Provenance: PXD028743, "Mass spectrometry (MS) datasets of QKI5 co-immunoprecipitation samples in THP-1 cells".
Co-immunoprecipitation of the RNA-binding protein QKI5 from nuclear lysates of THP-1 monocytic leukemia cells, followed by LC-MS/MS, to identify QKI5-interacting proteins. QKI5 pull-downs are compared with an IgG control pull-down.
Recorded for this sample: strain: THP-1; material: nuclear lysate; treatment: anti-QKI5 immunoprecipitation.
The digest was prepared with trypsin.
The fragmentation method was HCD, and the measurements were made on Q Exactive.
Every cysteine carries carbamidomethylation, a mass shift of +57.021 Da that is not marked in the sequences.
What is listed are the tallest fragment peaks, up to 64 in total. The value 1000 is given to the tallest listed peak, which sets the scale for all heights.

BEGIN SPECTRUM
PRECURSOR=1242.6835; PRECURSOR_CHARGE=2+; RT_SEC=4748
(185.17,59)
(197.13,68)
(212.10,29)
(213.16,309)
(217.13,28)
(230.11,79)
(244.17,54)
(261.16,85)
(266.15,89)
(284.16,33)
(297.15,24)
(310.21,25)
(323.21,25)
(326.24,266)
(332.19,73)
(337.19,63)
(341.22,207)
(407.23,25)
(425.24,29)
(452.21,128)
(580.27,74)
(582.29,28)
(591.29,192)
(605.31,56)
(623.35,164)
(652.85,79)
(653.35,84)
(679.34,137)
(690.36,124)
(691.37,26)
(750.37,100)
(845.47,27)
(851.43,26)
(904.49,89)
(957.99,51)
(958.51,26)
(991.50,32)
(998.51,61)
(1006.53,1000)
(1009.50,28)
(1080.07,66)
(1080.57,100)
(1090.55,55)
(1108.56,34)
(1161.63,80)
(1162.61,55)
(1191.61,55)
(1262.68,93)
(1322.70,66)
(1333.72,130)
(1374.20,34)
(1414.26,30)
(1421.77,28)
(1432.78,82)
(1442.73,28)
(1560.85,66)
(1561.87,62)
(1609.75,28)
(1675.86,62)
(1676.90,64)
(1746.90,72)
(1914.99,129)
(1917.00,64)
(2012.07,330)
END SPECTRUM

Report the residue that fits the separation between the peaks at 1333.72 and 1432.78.
Gap 99.06: valine (V), residue mass 99.07.

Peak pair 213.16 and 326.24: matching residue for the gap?
The match is leucine or isoleucine (L/I): gap 113.08, residue mass 113.08.

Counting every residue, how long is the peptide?
Residue count: 24.

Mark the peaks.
{"a2": 185.17, "internal ATG-H2O": 212.10, "b2": 213.16, "internal ATG": 230.11, "y2": 261.16, "internal PPA": 266.15, "b3": 326.24, "y3": 332.19, "internal PPAA": 337.19, "internal PPAAD": 452.21, "internal PPAADQ": 580.27, "y5": 591.29, "y6": 690.36, "y8": 904.49, "y19(2+)": 957.99, "y20(2+)": 1006.53, "y21(2+)": 1080.07, "y21(2+) iso1": 1080.57, "y11": 1161.63, "y12": 1262.68, "y13": 1333.72, "y14": 1432.78, "y15": 1560.85, "y16": 1675.86, "y17": 1746.90, "y19": 1914.99, "y20": 2012.07}

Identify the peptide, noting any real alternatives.
VLIFPPAADQVATGTVTIVCVANK (near certain, 99%)

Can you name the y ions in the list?
y2, y3, y5, y6, y8, y11, y12, y13, y14, y15, y16, y17, y19, y20 and y21.

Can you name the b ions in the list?
b2 and b3.

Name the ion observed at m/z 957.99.
The peak at m/z 957.99 comes from y19(2+), that is, the last 19 residues (PAADQVATGTVTIVCVANK), charge 2+.

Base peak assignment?
mz=1006.53; ion=y20(2+); description=the last 20 residues (PPAADQVATGTVTIVCVANK), charge 2+